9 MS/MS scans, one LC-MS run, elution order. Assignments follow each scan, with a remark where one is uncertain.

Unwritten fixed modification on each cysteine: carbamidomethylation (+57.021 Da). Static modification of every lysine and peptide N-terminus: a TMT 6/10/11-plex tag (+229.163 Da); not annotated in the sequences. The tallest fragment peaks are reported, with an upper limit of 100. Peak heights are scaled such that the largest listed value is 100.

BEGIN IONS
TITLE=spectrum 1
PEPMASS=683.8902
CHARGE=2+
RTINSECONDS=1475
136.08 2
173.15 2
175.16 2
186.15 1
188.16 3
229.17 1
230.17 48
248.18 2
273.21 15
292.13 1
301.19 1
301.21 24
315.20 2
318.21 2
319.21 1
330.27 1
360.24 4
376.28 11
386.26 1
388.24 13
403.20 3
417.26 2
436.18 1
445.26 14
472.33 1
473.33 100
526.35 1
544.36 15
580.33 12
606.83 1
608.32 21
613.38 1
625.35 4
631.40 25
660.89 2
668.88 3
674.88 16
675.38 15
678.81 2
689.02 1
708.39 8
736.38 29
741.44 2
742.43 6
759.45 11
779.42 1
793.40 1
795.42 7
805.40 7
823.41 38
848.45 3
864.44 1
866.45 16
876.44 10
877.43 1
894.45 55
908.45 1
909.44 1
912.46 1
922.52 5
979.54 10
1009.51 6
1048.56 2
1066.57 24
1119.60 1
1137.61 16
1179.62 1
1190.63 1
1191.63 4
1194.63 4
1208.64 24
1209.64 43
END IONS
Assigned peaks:
136.08  immonium Y
230.17  tag ion
273.21  a1
292.13  internal YQ
301.21  b1
360.24  a2
376.28  y1
388.24  b2
417.26  a3
436.18  internal SGYQ
445.26  b3
473.33  y2
526.35  y3-H2O
544.36  y3
580.33  a4
608.32  b4
613.38  y4-H2O
631.40  y4
674.88  prec-H2O²⁺
675.38  prec-NH3²⁺
708.39  a5
736.38  b5
741.44  y5-H2O
742.43  y5-NH3
759.45  y5
795.42  a6
805.40  b6-H2O
823.41  b6
866.45  a7
876.44  b7-H2O
877.43  b7-NH3
894.45  b7
922.52  y6
979.54  y7
1048.56  y8-H2O
1066.57  y8
Hits: {"ASGYQSAPK": "near certain, 99%"}
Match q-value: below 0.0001

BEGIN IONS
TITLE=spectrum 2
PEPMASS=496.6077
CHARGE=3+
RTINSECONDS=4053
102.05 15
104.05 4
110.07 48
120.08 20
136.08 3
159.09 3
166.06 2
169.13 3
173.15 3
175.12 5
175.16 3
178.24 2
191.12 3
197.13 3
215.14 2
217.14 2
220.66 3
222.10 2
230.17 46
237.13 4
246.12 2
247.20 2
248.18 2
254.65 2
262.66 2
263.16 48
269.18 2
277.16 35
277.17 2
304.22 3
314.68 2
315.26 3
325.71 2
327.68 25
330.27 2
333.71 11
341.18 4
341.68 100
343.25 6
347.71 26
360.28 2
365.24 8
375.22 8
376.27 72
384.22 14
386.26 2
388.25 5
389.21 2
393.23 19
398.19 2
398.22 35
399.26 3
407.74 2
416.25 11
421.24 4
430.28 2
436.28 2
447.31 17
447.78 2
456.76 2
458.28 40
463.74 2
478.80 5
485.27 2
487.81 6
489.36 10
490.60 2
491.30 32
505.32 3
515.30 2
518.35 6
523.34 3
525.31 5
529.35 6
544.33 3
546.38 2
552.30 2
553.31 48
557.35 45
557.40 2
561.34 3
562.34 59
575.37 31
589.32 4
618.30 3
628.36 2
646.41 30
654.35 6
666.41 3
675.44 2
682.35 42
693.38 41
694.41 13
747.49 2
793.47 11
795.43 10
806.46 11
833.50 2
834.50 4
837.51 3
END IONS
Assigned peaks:
102.05  immonium E
104.05  immonium M
110.07  immonium H
159.09  immonium W
230.17  tag ion
277.16  b2²⁺
341.68  b3²⁺
376.27  y1
388.25  a1
389.21  b4-H2O²⁺
398.22  b4²⁺
416.25  b1
463.74  b5²⁺
490.60  prec-H2O³⁺
491.30  y2
525.31  a2
544.33  y3-H2O
553.31  b2
562.34  y3
654.35  a3
682.35  b3
693.38  y4
795.43  b4
806.46  y5
Hits: {"WHELMADK": "near certain, 99%"}
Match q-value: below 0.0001
Likely also present: LDVHFAGAAK (3+), giving y2 447.31, b2 458.28, y3 518.35, b3 557.35, y4 575.37, y5 646.41, b4 694.41, y6 793.47

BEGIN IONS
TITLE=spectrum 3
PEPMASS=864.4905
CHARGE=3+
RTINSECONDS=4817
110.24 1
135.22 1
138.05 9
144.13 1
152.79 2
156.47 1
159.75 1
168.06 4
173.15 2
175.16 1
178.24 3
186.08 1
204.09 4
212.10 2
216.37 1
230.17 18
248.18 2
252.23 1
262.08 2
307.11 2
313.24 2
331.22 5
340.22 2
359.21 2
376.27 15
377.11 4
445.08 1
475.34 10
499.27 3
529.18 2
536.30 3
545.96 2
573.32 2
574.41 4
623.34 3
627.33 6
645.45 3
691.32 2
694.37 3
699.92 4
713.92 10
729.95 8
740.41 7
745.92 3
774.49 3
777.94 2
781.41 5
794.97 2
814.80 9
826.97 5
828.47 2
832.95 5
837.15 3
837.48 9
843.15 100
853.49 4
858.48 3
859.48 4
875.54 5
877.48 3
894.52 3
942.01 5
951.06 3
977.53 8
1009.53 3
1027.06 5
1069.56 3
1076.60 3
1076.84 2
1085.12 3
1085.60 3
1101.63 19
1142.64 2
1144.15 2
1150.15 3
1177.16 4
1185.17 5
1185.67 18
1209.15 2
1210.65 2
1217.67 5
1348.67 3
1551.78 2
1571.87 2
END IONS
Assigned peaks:
230.17  tag ion
331.22  a1
359.21  b1
376.27  y1
475.34  y2
499.27  b3-CH4SO
574.41  y3
627.33  b4-CH4SO
645.45  y4
691.32  b4
729.95  y9²⁺
740.41  b5-CH4SO
745.92  b9²⁺
774.49  y5
843.15  prec-CH4SO³⁺
853.49  b6-CH4SO
858.48  prec-H2O³⁺
875.54  y6
894.52  y12²⁺
951.06  y13²⁺
1009.53  b14²⁺
1101.63  y8
Hits: {"EGM[Oxidation]QLISEKPETEAVVK": "near certain, 99%"}
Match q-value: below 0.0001

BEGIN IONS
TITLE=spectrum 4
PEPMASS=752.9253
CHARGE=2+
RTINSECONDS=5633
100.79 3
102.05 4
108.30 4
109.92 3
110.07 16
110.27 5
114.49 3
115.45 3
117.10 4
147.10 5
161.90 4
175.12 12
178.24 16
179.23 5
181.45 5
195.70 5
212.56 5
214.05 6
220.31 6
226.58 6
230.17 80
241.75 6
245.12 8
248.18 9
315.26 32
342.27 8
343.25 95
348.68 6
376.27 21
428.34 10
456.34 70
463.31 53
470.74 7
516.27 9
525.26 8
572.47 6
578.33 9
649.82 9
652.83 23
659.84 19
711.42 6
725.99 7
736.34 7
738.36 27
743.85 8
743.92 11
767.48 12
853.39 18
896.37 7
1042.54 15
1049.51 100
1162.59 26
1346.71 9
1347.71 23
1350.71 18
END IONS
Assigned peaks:
230.17  tag ion
315.26  a1
343.25  b1
376.27  y1
428.34  a2
456.34  b2
463.31  y2
525.26  y7²⁺
578.33  y3
738.36  y4
743.92  prec-H2O²⁺
767.48  b5
853.39  y5
1042.54  b7
1049.51  y7
1162.59  y8
Hits: {"LLPVDCDSK": "near certain, 99%"}
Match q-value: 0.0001

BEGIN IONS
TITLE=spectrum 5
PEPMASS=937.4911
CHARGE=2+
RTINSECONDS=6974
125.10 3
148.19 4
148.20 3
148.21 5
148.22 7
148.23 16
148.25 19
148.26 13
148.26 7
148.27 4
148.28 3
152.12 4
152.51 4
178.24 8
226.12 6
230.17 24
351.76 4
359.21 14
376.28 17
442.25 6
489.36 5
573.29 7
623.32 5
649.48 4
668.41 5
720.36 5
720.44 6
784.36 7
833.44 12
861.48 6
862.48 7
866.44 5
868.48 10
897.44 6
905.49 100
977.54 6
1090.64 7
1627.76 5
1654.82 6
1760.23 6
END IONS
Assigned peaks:
230.17  tag ion
359.21  b1
376.28  y1
442.25  b2-CH4SO
489.36  y2
573.29  b3-CH4SO
720.36  b4-CH4SO
720.44  y5
784.36  b4
833.44  b5-CH4SO
897.44  b5
905.49  prec-CH4SO²⁺
977.54  y7
1090.64  y8
Hits: {"EM[Oxidation]MFLEQSGSLK": "toss-up, 50%", "EMM[Oxidation]FLEQSGSLK": "toss-up, 50%"}
Localization is not certain.

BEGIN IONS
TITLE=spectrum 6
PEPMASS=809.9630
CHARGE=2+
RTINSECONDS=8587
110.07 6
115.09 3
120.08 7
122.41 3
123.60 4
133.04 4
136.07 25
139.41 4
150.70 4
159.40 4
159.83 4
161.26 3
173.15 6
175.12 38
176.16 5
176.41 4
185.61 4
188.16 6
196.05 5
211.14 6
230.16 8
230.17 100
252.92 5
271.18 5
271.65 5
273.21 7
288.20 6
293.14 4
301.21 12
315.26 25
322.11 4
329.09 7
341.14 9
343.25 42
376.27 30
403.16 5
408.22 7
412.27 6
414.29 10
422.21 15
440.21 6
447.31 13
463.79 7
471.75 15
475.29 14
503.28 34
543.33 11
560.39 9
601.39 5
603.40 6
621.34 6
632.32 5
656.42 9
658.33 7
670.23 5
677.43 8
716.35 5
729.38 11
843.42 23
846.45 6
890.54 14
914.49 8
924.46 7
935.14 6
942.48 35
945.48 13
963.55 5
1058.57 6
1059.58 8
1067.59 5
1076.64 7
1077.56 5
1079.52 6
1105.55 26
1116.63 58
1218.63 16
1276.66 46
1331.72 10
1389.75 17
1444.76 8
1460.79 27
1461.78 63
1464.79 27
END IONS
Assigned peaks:
133.04  immonium C(cam)
136.07  immonium Y
175.12  y1
230.17  tag ion
271.18  y2-NH3
288.20  y2
315.26  a1
341.14  internal PEN
343.25  b1
440.21  internal PENV
475.29  a2
503.28  b2
677.43  y5
716.35  internal PENVYL
729.38  b4
843.42  b5
890.54  y7
914.49  a6
942.48  b6
1077.56  a7
1105.55  b7
1116.63  y9
1218.63  b8
1276.66  y10
1331.72  b9
Hits: {"LCPENVYLLIR": "near certain, 99%"}
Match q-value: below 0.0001

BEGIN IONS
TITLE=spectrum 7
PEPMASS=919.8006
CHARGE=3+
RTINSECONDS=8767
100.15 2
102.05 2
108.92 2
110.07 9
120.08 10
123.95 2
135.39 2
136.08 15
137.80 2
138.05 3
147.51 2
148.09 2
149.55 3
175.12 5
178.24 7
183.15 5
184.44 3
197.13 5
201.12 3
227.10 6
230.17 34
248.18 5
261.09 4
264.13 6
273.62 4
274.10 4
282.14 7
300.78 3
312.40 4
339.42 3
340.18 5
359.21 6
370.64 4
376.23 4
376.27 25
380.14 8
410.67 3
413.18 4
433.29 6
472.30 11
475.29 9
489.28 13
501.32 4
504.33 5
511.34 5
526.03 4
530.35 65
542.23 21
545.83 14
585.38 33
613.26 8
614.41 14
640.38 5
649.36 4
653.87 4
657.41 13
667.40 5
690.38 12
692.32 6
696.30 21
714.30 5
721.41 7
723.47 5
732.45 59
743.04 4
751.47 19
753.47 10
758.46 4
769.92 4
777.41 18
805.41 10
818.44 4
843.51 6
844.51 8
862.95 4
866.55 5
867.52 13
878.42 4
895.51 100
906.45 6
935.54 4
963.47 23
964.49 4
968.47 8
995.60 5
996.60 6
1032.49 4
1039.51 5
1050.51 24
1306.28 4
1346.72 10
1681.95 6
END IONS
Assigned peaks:
102.05  immonium E
120.08  immonium F
136.08  immonium Y
201.12  internal TV
230.17  tag ion
261.09  internal ME
264.13  internal PPS-H2O
274.10  internal SGE
282.14  internal PPS
359.21  b1
376.27  y1
413.18  internal PPSM
433.29  y2
472.30  b2
530.35  y3
542.23  internal PPSME
585.38  b3
613.26  internal PPSMEA
690.38  y4
732.45  b4
777.41  y5
867.52  a5
895.51  b5
906.45  y6
963.47  y7
1032.49  y8-H2O
1050.51  y8
Hits: {"ELLFYPPSMEATVSGESCPGK": "near certain, 99%"}
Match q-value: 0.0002

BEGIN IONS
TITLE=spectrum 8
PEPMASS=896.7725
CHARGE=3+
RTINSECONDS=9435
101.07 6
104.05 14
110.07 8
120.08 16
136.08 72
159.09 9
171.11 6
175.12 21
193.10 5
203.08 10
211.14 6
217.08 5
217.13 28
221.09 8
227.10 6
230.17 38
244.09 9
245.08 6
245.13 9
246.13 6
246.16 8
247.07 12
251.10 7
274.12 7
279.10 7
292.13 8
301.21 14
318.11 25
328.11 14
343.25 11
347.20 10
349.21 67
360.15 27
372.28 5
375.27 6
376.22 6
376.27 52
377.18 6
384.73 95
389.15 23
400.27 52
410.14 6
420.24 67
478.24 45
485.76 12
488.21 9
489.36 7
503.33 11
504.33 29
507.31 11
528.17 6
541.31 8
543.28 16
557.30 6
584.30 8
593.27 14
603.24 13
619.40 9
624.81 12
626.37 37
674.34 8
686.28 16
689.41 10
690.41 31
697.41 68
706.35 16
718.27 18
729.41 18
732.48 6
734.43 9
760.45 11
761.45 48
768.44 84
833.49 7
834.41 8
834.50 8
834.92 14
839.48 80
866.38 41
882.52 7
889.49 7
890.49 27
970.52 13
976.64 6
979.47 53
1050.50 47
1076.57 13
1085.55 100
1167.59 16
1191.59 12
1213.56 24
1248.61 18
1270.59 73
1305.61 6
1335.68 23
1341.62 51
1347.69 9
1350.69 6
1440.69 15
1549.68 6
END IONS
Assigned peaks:
104.05  immonium M
136.08  immonium Y
171.11  internal VA
175.12  y1
193.10  internal GY-CO
203.08  internal AM
221.09  internal GY
227.10  internal PE
230.17  tag ion
246.13  internal LC-CO
246.16  y2
247.07  internal MD
251.10  internal DY-CO
274.12  internal LC
279.10  internal DY
292.13  internal AGY
301.21  b1
318.11  internal AMD
347.20  y3
360.15  internal LDM
372.28  a2
389.15  internal CLD
400.27  b2
410.14  internal MDY
478.24  y4
593.27  y5
626.37  b4
697.41  b5
706.35  y6
768.44  b6
839.48  b7
866.38  y7
970.52  b8
979.47  y8
1050.50  y9
1085.55  b9
1213.56  y10
1248.61  b10
1270.59  y11
1341.62  y12
1347.69  b11
1440.69  y13
Hits: {"AVPEAAAMDYVAGYALCLDMTAR": "near certain, 99%"}
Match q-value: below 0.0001

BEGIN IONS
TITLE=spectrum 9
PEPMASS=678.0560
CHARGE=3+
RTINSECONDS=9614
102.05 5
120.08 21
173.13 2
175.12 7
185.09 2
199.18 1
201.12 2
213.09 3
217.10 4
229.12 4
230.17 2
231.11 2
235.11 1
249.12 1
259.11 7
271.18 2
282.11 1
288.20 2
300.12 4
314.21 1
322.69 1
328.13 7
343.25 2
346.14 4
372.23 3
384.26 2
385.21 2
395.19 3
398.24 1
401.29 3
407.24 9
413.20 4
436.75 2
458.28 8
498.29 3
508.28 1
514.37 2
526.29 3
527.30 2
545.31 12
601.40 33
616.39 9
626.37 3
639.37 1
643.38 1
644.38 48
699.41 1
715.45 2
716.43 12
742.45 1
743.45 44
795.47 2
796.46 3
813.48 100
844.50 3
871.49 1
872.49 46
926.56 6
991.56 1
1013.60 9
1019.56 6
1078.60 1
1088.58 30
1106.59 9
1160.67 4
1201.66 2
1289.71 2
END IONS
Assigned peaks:
102.05  immonium E
120.08  immonium F
173.13  internal SI-CO
175.12  y1
185.09  internal PD-CO
201.12  internal SI
213.09  internal PD
217.10  internal FS-H2O
229.12  internal VE
230.17  tag ion
235.11  internal FS
271.18  y2-NH3
282.11  internal PDS-H2O
288.20  y2
300.12  internal PDS
314.21  internal SLL
343.25  b1
384.26  y3-NH3
398.24  y7-H2O²⁺
401.29  y3
407.24  y7²⁺
413.20  internal SIPD
458.28  b2
514.37  y4
526.29  internal PDSLL
527.30  b3-H2O
545.31  b3
601.40  y5
616.39  a4
626.37  b4-H2O
639.37  internal PDSLLI
644.38  b4
699.41  y6-NH3
715.45  a5
716.43  y6
743.45  b5
795.47  y7-H2O
796.46  y7-NH3
813.48  y7
844.50  a6
872.49  b6
926.56  y8
991.56  a7
1013.60  y9
1019.56  b7
1078.60  a8
1088.58  b8-H2O
1106.59  b8
1160.67  y10
1201.66  b9-H2O
1289.71  y11
Hits: {"LDSVVEFSIPDSLLIR": "near certain, 99%"}
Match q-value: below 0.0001

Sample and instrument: The sample was obtained from Felis catus. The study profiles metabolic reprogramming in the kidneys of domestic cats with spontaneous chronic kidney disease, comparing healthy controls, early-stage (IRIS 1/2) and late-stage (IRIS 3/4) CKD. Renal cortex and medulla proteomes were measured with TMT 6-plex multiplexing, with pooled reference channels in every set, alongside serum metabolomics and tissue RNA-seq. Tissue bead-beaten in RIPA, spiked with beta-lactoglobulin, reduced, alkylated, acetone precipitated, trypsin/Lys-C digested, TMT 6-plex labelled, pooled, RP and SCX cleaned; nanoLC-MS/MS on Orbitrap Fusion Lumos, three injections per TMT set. Recorded for this sample: material: kidney cortex. Digestion of the proteins employed trypsin. These spectra were measured on Orbitrap Fusion Lumos.